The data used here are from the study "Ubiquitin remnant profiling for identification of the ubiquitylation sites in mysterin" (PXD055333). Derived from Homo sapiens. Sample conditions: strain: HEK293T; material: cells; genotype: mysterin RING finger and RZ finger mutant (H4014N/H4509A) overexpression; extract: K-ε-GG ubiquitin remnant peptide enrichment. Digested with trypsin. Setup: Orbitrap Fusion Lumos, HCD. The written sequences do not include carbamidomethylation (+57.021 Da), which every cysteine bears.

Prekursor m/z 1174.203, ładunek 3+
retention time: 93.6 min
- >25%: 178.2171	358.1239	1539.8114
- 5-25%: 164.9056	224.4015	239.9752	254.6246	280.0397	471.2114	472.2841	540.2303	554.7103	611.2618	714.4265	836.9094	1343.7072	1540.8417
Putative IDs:
1. [Acetyl]-AEDLSAATSYTEDDFYCPVCQEVLK[GG]TPVR (0.60)
2. none of these (0.40)
Matched peaks:
ion	m/z
y4	472.2841
y5	714.4265
y10	1343.7072
y12	1539.8114
b3	358.1239
b4	471.2114
b5-H2O	540.2303
b6-H2O	611.2618